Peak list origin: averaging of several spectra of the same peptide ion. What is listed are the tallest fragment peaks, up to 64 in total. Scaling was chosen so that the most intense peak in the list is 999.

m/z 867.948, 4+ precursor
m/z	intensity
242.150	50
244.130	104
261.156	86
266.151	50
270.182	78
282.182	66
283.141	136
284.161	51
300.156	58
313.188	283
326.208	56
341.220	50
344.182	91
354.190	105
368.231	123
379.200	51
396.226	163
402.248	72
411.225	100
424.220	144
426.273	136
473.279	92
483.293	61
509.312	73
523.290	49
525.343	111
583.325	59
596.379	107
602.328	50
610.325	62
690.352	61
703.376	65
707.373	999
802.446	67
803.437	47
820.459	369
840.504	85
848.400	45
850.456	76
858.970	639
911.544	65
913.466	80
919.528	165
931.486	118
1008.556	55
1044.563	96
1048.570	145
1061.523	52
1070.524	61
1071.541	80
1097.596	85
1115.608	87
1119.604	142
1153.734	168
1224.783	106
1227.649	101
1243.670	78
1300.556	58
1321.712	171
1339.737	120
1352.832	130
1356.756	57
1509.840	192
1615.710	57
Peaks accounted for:
- 261.156: y2+ +NK
- 424.220: y3+ +Y
- 523.290: y4+ +V
- 610.325: y5+ +S
- 707.373: y6+ +P
- 354.190: y6++
- 820.459: y7+ +L
- 919.528: y8+ +V
- 1048.570: y9+ +E
- 1119.604: y10+ +A
- 313.188: b3+ +LAQ
- 426.273: b4+ +L
- 525.343: b5+ +V
- 596.379: b6+ +A
- 840.504: b8+ +ML
- 911.544: b9+ +A
- 1070.524: b19++
- 244.130: y2-NH3+
- 690.352: y6-NH3+
- 802.446: y7-H2O+
- 803.437: y7-NH3+
- 1061.523: b19-H2O++
- 242.150: int. QL
- 266.151: int. PSV-H2O
- 282.182: int. PLA
- 284.161: int. PSV
- 300.156: int. AEV
- 341.220: int. QLV
- 411.225: int. PLAE
Peptide call: LAQLVAMLAQFEQHIEDDSPLAEVLPSVYNK
Chance of being right: 0.99
Elemental formula: C156H246N38O49S | Share of listed intensity explained: 51%

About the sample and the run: The sample was prepared from Escherichia coli. The spectra were recorded with HCD fragmentation.